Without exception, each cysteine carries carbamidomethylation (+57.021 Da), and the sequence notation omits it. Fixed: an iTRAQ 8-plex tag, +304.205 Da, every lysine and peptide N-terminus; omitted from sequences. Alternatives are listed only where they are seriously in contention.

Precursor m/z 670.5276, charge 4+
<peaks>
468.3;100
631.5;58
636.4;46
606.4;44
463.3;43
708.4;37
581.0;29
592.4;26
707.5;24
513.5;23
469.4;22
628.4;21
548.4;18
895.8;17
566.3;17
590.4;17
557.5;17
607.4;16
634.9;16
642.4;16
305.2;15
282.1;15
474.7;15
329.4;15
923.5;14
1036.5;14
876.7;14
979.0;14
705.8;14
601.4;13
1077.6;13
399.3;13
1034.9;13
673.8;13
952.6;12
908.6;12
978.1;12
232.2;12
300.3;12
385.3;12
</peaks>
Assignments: 232.2 [y_3 2+], 463.3 [y_3], 468.3 [b_1], 469.4 [b_1 isotope], 548.4 [y_9-H2O 2+ or b_6 2+], 557.5 [y_9 2+], 592.4 [y_4], 631.5 [b_2], 634.9 [y_16 3+], 707.5 [y_5], 978.1 [b_14-H2O 2+], 1077.6 [b_6-H2O]
Top candidate: YYM[Oxidation]SDDISRDSDGM[Oxidation]DEQCR
Match confidence: highly likely, 90%
Chemical formula: C99[13C]7H163N30[15N]O44S3
Monoisotopic mass: 2678.0838 Da
Precursor mass error: -0.9 ppm

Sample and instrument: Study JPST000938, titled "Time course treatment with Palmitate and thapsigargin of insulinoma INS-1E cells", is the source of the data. Sample from Rattus rattus. Conditions of this sample: material: INS-1E insulinoma cells; strain: INS-1E. Enzymatic digestion was performed using trypsin. Instrument: LTQ Orbitrap Velos (fragmentation by CID). Expect fragment mass errors of up to 0.5 m/z.